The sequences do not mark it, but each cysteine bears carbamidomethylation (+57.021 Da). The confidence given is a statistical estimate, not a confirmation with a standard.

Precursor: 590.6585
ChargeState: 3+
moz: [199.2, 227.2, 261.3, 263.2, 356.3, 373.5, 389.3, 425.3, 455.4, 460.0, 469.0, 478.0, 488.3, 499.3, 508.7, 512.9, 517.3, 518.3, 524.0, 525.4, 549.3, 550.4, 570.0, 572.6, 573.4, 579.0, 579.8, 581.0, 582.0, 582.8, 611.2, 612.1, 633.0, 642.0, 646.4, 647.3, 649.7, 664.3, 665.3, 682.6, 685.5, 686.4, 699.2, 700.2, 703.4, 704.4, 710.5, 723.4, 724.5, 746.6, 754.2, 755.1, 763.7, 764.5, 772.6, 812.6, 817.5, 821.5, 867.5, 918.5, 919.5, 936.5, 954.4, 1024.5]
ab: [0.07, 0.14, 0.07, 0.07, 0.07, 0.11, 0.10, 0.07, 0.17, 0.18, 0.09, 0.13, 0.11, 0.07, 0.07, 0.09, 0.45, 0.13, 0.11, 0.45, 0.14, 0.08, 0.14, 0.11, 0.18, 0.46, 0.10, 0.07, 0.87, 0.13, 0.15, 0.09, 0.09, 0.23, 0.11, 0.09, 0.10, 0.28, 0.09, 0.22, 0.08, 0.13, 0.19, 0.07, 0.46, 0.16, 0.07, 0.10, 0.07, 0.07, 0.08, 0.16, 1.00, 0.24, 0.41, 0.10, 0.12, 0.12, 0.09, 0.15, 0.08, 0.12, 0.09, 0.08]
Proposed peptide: LLEVDPSLSLNTVQNK (prob. 0.99)
Precursor mass error: -1.9 ppm
Share of listed intensity explained: 45%
Bonds covered: 11 of 15
Annotation: [(199.2, "a_2"), (227.2, "b_2"), (261.3, "y_2"), (356.3, "b_3"), (389.3, "y_3"), (425.3, "b_8-H2O 2+"), (455.4, "b_4"), (469.0, "b_9-H2O 2+"), (478.0, "b_9 2+"), (488.3, "y_4"), (508.7, "y_9 2+"), (525.4, "b_10-H2O 2+"), (633.0, "b_12-H2O 2+"), (642.0, "b_12 2+"), (682.6, "b_13-H2O 2+"), (686.4, "y_6-NH3"), (703.4, "y_6"), (704.4, "y_6 M+1"), (746.6, "b_14-H2O 2+"), (754.2, "b_7"), (763.7, "y_14-H2O 2+"), (772.6, "y_14 2+"), (812.6, "b_15 2+"), (867.5, "b_8"), (936.5, "b_9-H2O"), (954.4, "b_9")]

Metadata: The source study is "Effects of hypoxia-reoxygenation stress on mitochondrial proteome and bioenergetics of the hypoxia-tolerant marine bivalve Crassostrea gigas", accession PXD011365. The sample is from Magallana gigas. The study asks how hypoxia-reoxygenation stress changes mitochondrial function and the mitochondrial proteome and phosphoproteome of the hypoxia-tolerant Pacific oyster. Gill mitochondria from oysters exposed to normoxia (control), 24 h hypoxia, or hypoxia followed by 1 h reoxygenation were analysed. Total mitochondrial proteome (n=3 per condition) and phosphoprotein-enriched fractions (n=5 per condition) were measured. The sample: material: gill mitochondria; extract: phosphoprotein-enriched mitochondrial proteins. For digestion, trypsin was used. Expect fragment mass errors of up to 0.5 m/z.